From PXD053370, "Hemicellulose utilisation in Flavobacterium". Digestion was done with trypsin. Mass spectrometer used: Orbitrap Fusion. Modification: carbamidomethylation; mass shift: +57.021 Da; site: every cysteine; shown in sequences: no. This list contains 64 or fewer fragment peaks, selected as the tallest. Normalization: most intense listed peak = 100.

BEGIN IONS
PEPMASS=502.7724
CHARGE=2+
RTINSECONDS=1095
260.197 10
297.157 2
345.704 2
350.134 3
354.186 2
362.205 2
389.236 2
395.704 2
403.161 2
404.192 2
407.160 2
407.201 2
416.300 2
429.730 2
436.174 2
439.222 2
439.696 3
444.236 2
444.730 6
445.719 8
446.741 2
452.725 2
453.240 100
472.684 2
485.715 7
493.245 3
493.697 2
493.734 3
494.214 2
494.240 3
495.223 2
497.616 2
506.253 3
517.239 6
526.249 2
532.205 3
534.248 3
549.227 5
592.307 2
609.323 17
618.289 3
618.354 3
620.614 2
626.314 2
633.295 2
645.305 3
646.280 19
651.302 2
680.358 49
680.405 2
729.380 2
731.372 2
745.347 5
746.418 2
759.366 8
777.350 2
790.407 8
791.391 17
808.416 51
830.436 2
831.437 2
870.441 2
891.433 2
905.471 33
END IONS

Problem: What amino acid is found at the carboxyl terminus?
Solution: Lysine, K.

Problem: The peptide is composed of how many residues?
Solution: 9 residues in total.

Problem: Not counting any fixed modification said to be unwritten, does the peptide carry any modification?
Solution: No, none.

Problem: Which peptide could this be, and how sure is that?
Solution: VPQAGYEIK
Estimated confidence: confident

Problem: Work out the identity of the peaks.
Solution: 453.240 [b_5], 808.416 [y_7], 680.358 [y_6], 905.471 [y_8], 646.280 [internal PQAGYE], 791.391 [y_7-NH3], 609.323 [y_5], 260.197 [y_2], 790.407 [y_7-H2O], 517.239 [internal PQAGY], 444.730 [y_8-NH3²⁺], 745.347 [b_7], 350.134 [internal GYE], 444.236 [y_8-H2O²⁺], 389.236 [y_3], 297.157 [internal PQA], 395.704 [y_7-H2O²⁺]

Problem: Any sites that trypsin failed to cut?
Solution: Zero.

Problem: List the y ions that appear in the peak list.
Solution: y2, y3, y5, y6, y7 and y8.